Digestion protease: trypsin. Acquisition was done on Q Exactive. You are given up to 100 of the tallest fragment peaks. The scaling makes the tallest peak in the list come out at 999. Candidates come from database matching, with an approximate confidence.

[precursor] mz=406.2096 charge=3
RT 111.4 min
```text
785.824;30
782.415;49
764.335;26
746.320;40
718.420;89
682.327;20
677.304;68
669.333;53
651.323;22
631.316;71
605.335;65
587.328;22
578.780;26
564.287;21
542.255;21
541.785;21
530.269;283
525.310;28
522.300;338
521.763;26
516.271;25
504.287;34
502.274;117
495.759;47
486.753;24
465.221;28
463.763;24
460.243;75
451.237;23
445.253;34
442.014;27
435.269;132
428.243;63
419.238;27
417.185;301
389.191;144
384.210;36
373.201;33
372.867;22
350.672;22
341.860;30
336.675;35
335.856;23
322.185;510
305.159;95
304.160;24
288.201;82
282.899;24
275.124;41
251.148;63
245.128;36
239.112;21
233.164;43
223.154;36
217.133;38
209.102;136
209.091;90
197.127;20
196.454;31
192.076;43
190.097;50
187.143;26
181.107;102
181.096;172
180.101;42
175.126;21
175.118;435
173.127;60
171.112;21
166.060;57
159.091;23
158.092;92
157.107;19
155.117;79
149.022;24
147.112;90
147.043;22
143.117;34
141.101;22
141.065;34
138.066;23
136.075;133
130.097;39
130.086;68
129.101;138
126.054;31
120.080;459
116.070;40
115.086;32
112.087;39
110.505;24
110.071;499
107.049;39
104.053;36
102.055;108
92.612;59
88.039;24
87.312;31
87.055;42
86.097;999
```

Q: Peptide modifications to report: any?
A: Yes. The peptide carries the following: oxidation on M6.

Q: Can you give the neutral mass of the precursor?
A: The value is 1215.607 Da, the product of (m/z − 1.00728) and 3.

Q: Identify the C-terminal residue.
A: R, that is, arginine.

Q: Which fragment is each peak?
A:
175.118 → y1 +R
322.185 → y2 +F
435.269 → y3 +L
522.300 → y4 +S
669.333 → y5 +M(ox)
782.415 → y6 +L
460.243 → y7++ +H
495.759 → y8++ +A
157.107 → y1-H2O
158.092 → y1-NH3
305.159 → y2-NH3
504.287 → y4-H2O
605.335 → y5-CH4SO
651.323 → y5-H2O
718.420 → y6-CH4SO
428.243 → y7-CH4SO++
451.237 → y7-H2O++
463.763 → y8-CH4SO++
486.753 → y8-H2O++
209.091 → b2-H2O
417.185 → b4-H2O
530.269 → b5-H2O
631.316 → b6-CH4SO
677.304 → b6-H2O
764.335 → b7-H2O
102.055 → a1
181.107 → internal AH-CO
209.102 → internal AH
223.154 → internal HL-CO
251.148 → internal HL
419.238 → internal PAHL
86.097 → L/I immonium
104.053 → M immonium
110.071 → H immonium
112.087 → R-NH3 immonium
120.080 → F immonium

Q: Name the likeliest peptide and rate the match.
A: EPAHLM(ox)SLFR
Confidence: 99%

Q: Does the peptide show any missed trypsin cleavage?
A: Zero.

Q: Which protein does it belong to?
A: Gelsolin (GSN, A0A671U3D8), residues 536 to 545.